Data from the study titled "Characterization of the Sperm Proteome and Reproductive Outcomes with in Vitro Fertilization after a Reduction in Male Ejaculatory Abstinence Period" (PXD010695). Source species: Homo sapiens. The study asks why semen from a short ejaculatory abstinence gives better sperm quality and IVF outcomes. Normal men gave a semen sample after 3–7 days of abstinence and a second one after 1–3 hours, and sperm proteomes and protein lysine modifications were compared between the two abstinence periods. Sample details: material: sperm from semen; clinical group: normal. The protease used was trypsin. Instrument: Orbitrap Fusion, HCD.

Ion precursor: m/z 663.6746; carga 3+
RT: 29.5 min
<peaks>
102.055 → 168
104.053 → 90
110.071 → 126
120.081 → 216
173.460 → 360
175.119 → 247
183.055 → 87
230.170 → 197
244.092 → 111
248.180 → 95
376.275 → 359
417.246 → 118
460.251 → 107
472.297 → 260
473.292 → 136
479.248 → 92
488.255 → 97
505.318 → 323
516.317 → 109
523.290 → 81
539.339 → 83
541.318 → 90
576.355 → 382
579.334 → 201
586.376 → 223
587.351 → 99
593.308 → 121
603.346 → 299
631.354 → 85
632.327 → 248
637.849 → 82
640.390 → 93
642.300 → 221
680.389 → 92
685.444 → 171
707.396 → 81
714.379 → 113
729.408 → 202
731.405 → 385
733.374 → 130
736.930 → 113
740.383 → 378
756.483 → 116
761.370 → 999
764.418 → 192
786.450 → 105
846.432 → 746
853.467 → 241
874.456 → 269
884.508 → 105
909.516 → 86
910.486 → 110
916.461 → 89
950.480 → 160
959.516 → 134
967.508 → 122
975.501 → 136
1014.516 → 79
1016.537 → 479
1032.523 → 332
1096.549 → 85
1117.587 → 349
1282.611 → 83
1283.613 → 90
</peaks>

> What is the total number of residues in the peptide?
14 amino acid residues.

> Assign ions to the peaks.
376.275: y1 +K(+229.16)
505.318: y2 +E
576.355: y3 +A
707.396: y4 +M
764.418: y5 +G
593.308: b3 +(+229.16)-TDF
740.383: b4 +F
853.467: b5 +I
910.486: b6 +G
967.508: b7 +G
1096.549: b8 +E
1282.611: b10 +EG
244.092: int(GGE)
102.055: immonium E
104.053: immonium M
120.081: immonium F
230.170: intact tag
1283.613: b10 iso1

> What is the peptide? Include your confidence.
(+229.16)-TDFFIGGEEGMAEK(+229.16)
Conf.: 0.99
Alternatives: none found

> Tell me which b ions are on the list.
b3, b4, b5, b6, b7, b8 and b10.

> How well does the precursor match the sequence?
theoretical_mz=663.6728; error=+2.7 ppm.

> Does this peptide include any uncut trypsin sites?
There are none.